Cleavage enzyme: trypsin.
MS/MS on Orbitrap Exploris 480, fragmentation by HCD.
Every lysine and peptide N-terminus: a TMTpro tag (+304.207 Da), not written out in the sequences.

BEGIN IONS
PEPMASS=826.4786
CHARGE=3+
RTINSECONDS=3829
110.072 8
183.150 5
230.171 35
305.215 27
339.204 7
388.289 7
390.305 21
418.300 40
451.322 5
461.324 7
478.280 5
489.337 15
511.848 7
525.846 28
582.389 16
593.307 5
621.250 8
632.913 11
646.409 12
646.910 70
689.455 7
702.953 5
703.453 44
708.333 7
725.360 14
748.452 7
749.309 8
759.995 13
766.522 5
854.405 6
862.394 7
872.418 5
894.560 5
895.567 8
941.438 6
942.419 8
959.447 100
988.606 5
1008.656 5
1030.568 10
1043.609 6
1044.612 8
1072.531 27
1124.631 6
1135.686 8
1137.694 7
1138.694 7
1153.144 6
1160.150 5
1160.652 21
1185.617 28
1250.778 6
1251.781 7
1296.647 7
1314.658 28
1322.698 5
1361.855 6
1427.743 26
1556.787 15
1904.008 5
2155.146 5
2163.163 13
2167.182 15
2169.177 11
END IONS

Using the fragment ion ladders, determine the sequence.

The precursor at m/z 826.4786, charge 3+, has a neutral mass of 2476.414 Da.

y series, C-terminal residue first, counted from water plus a proton (19.018):
y(n) 621.250: +602.232 = a gap of unknown composition
y(n) 749.309: +128.059 = Q
y(n) 862.394: +113.085 = L/I
y(n) 959.447: +97.053 = P
y(n) 1072.531: +113.084 = L/I
y(n) 1185.617: +113.086 = L/I
y(n) 1314.658: +129.041 = E
y(n) 1427.743: +113.085 = L/I
y(n) 1556.787: +129.044 = E
Last y ion to MH+: 920.63 = a gap of unknown composition

In the b series, reading runs from the N-terminus and begins at a proton (1.007):
b1 418.300: +417.293 = L/I with the terminal +304.21
b2 489.337: +71.037 = A

The complement of y 1556.787 lies 432.30 from b 489.337: K(+304.21)

Putting the steps together: LAKELELLPLQ(602.232 Da). This is not a full sequence. L = Leu or Ile.

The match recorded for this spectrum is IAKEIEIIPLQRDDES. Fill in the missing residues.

The gap of 602.232 is RDDES, calculated 602.230.
Its calculated mass is 2476.403 Da, and the precursor gives 2476.414.

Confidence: 99%
Ions assigned: [(621.250, "y_5"), (749.309, "y_6 +Q"), (862.394, "y_7 +L"), (959.447, "y_8 +P"), (1072.531, "y_9 +I"), (1185.617, "y_10 +I"), (593.307, "y_10^2"), (1314.658, "y_11 +E"), (1427.743, "y_12 +I"), (1556.787, "y_13 +E"), (1030.568, "y_15^2 +AK"), (418.300, "b_1 +I"), (489.337, "b_2 +A"), (461.324, "b_3^2 +K"), (525.846, "b_4^2 +E"), (582.389, "b_5^2 +I"), (646.910, "b_6^2 +E"), (703.453, "b_7^2 +I"), (759.995, "b_8^2 +I"), (941.438, "y_8-H2O"), (942.419, "y_8-NH3"), (1296.647, "y_11-H2O"), (390.305, "a_1"), (339.204, "internal PLQ"), (725.360, "internal PLQRDD"), (305.215, "whole tag")]